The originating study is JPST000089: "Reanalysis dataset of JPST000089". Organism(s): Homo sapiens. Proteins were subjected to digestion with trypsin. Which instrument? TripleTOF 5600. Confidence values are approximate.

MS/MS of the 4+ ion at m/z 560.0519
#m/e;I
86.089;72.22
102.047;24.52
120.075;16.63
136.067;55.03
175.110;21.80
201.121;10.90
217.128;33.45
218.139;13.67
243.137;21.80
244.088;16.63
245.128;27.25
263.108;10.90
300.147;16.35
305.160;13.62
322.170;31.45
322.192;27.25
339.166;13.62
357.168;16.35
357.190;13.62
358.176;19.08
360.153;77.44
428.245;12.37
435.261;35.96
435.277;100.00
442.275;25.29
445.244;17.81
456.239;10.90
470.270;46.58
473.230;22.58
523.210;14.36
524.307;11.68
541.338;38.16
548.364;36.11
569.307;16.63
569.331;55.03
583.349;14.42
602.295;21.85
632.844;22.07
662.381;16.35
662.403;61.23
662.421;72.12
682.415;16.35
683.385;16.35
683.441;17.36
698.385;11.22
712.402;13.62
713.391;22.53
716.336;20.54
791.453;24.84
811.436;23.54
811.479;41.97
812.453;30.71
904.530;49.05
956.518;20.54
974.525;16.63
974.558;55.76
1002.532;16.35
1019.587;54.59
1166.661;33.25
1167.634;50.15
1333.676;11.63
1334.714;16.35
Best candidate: VPTTGIIEYPFDLENIIFR (near certain, 99%)
Modifications: none
Chemical formula: C106H161N23O30
Calculated monoisotopic mass: 2236.1780 Da
Precursor mass error: +0.2 ppm
Matched intensity: 30%
Bond coverage: 10 of 18
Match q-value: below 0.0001
Residues the ladder does not order: V1-G5, E8-Y9, P10-D12, F18-R19
Ion assignments:
- 322.192: y2
- 435.277: y3
- 218.139: y3^2
- 548.364: y4
- 662.403: y5
- 791.453: y6
- 904.530: y7
- 456.239: b5
- 569.331: b6
- 682.415: b7
- 974.525: b9
- 1333.676: b12
- 305.160: y2-17
- 1002.532: y8-17
- 956.518: b9-18
- 541.338: a6
- 583.349: PTTGII internal